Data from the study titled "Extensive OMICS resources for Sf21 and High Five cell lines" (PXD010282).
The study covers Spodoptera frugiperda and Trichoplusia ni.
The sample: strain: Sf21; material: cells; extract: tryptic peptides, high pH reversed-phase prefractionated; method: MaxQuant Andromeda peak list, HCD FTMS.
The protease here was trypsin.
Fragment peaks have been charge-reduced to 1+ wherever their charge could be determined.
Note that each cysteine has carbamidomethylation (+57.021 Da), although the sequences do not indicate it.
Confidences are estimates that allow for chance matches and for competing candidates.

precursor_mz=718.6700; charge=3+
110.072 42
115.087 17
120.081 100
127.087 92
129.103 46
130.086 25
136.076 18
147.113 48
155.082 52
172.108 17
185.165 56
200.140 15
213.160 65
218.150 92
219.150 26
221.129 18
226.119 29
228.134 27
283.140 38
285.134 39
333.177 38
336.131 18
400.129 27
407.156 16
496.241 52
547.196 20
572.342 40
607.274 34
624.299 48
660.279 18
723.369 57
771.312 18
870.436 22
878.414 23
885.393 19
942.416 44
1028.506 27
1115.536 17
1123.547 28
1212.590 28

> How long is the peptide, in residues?
Its length is 19 residues.

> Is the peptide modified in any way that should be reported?
Yes. Mods: oxidation on M7.

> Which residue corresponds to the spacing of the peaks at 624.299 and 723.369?
The gap amounts to 99.070; the matching residue is valine (V) at residue mass 99.068.

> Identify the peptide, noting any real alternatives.
GPQLFHM(+15.99)DPSGTFVQYDAK
Confidence: firm

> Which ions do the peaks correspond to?
110.07 is imm(H) | 120.08 is imm(F) | 127.09 is a2 | 129.10 is y1-H2O | 130.09 is y1-NH3 | 136.08 is imm(Y) | 147.11 is y1 | 155.08 is b2 | 200.14 is y2-H2O | 218.15 is y2 | 226.12 is int. PQ | 228.13 is int. VQ | 283.14 is b3 | 285.13 is int. FH | 333.18 is y3 | 400.13 is int. HM(+15.99)D | 407.16 is int. QYD | 496.24 is y4 | 547.20 is int. FHM(+15.99)D | 607.27 is y5-NH3 | 624.30 is y5 | 723.37 is y6 | 870.44 is y7 | 878.41 is b8-CH4SO | 942.42 is b8 | 1028.51 is y9 | 1115.54 is y10 | 1212.59 is y11

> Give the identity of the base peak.
The identity of the m/z 120.081 peak is imm(F): the immonium ion of phenylalanine.

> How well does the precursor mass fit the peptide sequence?
Error -0.3 ppm vs. calculated m/z 718.6702.